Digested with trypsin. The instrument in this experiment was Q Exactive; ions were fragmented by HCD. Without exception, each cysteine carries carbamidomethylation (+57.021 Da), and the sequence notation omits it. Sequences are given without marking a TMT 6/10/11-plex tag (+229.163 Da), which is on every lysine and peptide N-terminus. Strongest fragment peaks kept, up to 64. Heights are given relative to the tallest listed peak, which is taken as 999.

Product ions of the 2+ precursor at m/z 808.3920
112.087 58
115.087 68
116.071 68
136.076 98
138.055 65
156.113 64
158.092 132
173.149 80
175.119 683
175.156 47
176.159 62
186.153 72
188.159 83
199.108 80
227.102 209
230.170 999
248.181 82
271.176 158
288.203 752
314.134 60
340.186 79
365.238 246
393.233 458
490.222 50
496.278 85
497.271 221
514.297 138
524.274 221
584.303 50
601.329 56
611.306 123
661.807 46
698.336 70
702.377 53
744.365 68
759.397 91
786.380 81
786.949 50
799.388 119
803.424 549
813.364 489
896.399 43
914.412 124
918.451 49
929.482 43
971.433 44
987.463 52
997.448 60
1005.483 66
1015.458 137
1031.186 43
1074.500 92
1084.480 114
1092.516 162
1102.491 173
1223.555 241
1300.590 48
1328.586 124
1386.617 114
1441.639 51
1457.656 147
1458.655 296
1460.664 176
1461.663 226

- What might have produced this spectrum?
  YMSSDTTSPELR
Confidence in the match: 0.99
Other candidates: none close

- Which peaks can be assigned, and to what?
  175.119 [y1+ +R], 288.203 [y2+ +L], 514.297 [y4+ +PE], 601.329 [y5+ +S], 702.377 [y6+ +T], 803.424 [y7+ +T], 918.451 [y8+ +D], 1005.483 [y9+ +S], 1092.516 [y10+ +S], 1223.555 [y11+ +M], 393.233 [b1+ +Y], 524.274 [b2+ +M], 611.306 [b3+ +S], 698.336 [b4+ +S], 813.364 [b5+ +D], 914.412 [b6+ +T], 1015.458 [b7+ +T], 1102.491 [b8+ +S], 1328.586 [b10+ +PE], 158.092 [y1-NH3+], 271.176 [y2-NH3+], 497.271 [y4-NH3+], 584.303 [y5-NH3+], 1074.500 [y10-H2O+], 896.399 [b6-H2O+], 997.448 [b7-H2O+], 1084.480 [b8-H2O+], 365.238 [a1+], 496.278 [a2+], 987.463 [a7+], 1300.590 [a10+], 799.388 [p-H2O++], 199.108 [internal PE-CO], 227.102 [internal PE], 314.134 [internal SPE], 340.186 [internal PEL], 112.087 [R-NH3 immonium], 136.076 [Y immonium], 230.170 [tag ion]

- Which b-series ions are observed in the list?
  b1, b2, b3, b4, b5, b6, b7, b8 and b10.

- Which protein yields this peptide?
  Paired amphipathic helix protein Sin3a (Sin3a, Q60520), residues 1106 to 1117.